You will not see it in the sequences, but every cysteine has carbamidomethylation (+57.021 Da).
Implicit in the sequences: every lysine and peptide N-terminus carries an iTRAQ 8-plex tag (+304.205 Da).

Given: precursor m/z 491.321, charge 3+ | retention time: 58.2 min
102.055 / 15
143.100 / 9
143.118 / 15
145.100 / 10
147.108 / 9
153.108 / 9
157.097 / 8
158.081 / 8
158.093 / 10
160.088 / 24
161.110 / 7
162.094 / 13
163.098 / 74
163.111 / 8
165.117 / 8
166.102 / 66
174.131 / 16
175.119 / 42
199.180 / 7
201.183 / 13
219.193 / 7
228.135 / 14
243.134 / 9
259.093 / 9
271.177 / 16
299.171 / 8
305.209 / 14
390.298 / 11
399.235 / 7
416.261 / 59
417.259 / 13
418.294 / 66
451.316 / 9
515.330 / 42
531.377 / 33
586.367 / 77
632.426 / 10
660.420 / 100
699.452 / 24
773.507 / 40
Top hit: ILELIAVGALR (prob. 99%)
Modifications: only the fixed ones
Elemental formula: C61[13C]7H122N17[15N]O17
Calculated mass: 1470.9441 Da
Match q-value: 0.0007
Protein match: Lon N-terminal domain-containing protein (PCOR1329_LOCUS11899, A0ABN9QHZ2)
Precursor neutral mass: 1470.941 Da
Ions assigned: 175.119 is y1, 416.261 is y4, 515.330 is y5, 586.367 is y6, 699.452 is y7, 418.294 is b1, 531.377 is b2, 660.420 is b3, 773.507 is b4, 158.093 is y1-NH3, 271.177 is y2-NH3, 399.235 is y4-NH3, 390.298 is a1, 632.426 is a3, 157.097 is int(VG), 228.135 is int(AVG), 243.134 is int(LE), 299.171 is int(AVGA), 102.055 is immonium E

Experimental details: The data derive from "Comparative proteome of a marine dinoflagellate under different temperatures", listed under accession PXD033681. organism=Prorocentrum donghaiense. Proteins were subjected to digestion with trypsin. MS instrument: Q Exactive | fragmentation: HCD.